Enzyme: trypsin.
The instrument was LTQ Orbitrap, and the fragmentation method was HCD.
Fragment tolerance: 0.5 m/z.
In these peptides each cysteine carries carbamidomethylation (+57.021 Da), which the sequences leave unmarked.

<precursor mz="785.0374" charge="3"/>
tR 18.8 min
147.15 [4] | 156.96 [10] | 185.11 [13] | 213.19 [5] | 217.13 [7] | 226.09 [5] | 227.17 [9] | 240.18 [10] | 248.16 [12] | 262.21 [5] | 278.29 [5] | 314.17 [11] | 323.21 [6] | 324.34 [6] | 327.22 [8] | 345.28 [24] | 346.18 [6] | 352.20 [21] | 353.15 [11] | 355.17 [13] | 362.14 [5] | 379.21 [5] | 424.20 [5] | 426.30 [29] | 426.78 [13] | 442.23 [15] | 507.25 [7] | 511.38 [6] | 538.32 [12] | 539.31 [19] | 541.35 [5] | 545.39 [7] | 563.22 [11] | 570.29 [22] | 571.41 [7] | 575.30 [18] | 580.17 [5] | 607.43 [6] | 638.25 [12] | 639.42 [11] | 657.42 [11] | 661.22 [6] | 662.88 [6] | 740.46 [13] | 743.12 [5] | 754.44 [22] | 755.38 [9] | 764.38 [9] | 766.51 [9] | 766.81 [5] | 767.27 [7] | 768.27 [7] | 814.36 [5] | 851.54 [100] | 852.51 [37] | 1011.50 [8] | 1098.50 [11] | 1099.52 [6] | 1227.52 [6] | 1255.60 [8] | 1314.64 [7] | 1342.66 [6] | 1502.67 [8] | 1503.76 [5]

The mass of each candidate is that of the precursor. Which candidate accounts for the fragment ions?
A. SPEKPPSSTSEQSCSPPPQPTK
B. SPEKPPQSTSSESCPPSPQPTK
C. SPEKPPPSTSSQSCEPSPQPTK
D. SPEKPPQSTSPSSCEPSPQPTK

B. The b and y ion matches total 17 for A, 20 for B, 11 for C and 15 for D.

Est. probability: 99%
Identified fragments: y1 (147.15), b2 (185.11), y2 (248.16), b3 (314.17), y3-H2O (327.22), y3 (345.28), b4-H2O (424.20), b8(2+) or y8(2+) (426.30), b4 (442.23), b5 (539.31), y5 (570.29), y5 13C (571.41), y6 (657.42), b13-H2O(2+) (662.88), y7 (754.44), y7 13C (755.38), b7 (764.38), y8 (851.54), y8 13C (852.51), y9 (1011.50), y10 (1098.50), y10 13C (1099.52), y11 (1227.52), b12 (1255.60), y12 (1314.64), b13 (1342.66)